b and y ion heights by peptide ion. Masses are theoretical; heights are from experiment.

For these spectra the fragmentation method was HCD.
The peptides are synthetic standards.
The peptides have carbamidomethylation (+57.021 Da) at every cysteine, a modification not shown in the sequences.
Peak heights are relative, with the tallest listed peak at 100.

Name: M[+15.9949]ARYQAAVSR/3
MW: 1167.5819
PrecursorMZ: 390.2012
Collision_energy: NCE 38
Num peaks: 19
175.119 78 y1
181.113 2 y3 2+
188.094 1 b3 2+
216.632 1 y4 2+
219.080 2 b2
262.151 74 y2
269.626 3 b4 2+
333.655 3 b5 2+
361.219 95 y3
375.181 14 b3
432.257 100 y4
475.762 8 y8 2+
503.294 64 y5
511.281 13 y9 2+
538.244 12 b4
631.352 9 y6
666.303 11 b5
737.340 4 b6
794.416 12 y7

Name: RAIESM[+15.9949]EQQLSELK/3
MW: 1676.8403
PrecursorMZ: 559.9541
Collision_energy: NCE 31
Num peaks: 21
147.113 62 y1
260.197 50 y2
341.230 39 b3
352.673 4 b6 2+
389.239 16 y3
417.195 31 b7 2+
470.272 100 b4
476.271 82 y4
481.224 24 b8 2+
545.253 28 b9 2+
557.304 70 b5
589.356 83 y5
601.795 11 b10 2+
669.316 11 y11 2+
704.340 88 b6
717.414 77 y6
833.382 51 b7
845.473 31 y7
961.441 23 b8
974.515 40 y8
1089.499 17 b9

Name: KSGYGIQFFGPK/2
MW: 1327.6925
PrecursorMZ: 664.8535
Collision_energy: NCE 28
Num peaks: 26
147.113 3 y1
216.134 21 b2
244.166 25 y2
273.156 4 b3
301.187 39 y3
436.219 12 b4
448.255 21 y4
493.241 3 b5
528.779 3 y9 2+
543.274 1 b10 2+
557.290 1 y10 2+
591.801 2 b11 2+
595.324 20 y5
600.806 3 y11 2+
606.325 12 b6
723.382 28 y6
734.383 6 b7
836.466 10 y7
881.452 6 b8
893.488 45 y8
1028.520 10 b9
1056.551 14 y9
1085.542 12 b10
1113.573 55 y10
1182.594 7 b11
1200.605 100 y11

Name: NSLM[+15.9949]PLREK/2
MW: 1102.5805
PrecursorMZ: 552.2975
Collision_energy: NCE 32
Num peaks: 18
147.113 4 y1
202.082 20 b2
276.155 2 y2
315.166 28 b3
321.700 3 y5 2+
395.218 9 y6 2+
432.257 6 y3
451.760 12 y7 2+
462.202 10 b4
479.245 1 b8 2+
495.276 12 y8 2+
545.341 2 y4
642.393 100 y5
789.429 34 y6
828.440 1 b7
902.513 11 y7
957.482 1 b8
989.545 1 y8